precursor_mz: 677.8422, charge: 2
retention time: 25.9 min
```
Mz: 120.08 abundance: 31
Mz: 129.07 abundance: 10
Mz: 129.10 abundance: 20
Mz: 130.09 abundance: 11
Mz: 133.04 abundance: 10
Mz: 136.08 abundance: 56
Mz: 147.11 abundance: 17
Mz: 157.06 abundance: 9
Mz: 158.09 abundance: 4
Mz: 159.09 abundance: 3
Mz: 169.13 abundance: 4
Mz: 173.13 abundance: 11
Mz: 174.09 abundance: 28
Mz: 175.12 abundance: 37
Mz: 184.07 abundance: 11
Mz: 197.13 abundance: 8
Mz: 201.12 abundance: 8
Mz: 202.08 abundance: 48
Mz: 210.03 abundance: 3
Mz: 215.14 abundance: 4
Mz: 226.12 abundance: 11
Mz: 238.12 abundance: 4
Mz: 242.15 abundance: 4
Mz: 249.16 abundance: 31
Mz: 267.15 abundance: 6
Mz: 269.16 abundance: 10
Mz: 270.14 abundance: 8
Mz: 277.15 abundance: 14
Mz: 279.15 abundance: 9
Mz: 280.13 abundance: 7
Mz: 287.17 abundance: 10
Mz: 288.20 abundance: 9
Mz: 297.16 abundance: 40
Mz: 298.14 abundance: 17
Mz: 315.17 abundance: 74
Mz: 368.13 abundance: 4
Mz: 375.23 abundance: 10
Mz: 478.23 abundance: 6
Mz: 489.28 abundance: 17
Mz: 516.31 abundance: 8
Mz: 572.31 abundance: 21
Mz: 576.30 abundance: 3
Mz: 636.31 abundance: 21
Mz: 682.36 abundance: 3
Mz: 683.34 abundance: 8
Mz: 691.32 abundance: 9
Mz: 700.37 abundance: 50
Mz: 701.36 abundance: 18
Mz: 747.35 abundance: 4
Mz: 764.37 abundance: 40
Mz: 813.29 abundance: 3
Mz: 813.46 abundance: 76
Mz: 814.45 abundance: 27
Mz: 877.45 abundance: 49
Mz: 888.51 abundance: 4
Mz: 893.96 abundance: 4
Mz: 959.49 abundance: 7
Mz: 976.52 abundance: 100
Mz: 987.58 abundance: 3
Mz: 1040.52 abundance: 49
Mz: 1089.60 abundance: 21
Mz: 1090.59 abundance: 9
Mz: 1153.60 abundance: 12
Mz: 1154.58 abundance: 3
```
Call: NSLYLQM(ox)NSLR [99%]
Monoisotopic mass: 1353.6711 Da | Precursor error: -0.9 ppm | Share of listed intensity explained: 76% | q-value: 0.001 | Observed mass: 1353.670 Da
What each peak is: 136.08 (imm. Y), 158.09 (y1-NH3), 173.13 (internal SL-CO), 174.09 (a2), 175.12 (y1), 184.07 (b2-H2O), 201.12 (internal SL), 202.08 (b2), 242.15 (internal LQ), 249.16 (internal LY-CO), 277.15 (internal LY), 287.17 (a3), 288.20 (y2), 297.16 (b3-H2O), 298.14 (b3-NH3), 315.17 (b3), 375.23 (y3), 478.23 (b4), 489.28 (y4), 572.31 (y5-CH4SO), 636.31 (y5), 700.37 (y6-CH4SO), 701.36 (b6-H2O), 747.35 (y6-NH3), 764.37 (y6), 813.46 (y7-CH4SO), 877.45 (y7), 976.52 (y8-CH4SO), 1040.52 (y8), 1089.60 (y9-CH4SO), 1153.60 (y9)

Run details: This sample is of Homo sapiens origin. The digest was prepared with trypsin. Instrument used: Q Exactive HF. Fragmentation used: HCD.